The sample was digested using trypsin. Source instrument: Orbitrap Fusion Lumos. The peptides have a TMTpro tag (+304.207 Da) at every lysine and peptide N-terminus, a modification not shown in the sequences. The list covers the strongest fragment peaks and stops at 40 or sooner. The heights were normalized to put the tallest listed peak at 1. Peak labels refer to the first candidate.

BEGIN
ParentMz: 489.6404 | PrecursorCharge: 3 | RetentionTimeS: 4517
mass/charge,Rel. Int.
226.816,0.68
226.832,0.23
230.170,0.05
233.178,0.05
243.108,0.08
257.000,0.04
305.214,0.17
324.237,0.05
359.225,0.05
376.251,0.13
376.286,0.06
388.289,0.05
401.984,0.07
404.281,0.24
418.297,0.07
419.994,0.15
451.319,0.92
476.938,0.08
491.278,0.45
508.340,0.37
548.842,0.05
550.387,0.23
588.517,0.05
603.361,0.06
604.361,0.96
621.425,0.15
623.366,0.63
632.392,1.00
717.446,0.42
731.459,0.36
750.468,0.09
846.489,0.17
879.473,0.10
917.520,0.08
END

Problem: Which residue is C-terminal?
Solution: Lysine, K.

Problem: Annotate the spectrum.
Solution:
305.21: intact tag
376.25: b1
451.32: y1
491.28: b2
550.39: y2
604.36: b3
621.43: y3
717.45: b4
750.47: y4
846.49: b5
917.52: b6

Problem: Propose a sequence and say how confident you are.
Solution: ADLLEAVK (99%)

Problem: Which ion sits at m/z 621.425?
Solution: The m/z 621.425 peak is y3, meaning the last 3 residues (AVK), charge 1+.

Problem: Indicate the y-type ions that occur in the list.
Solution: y1, y2, y3 and y4.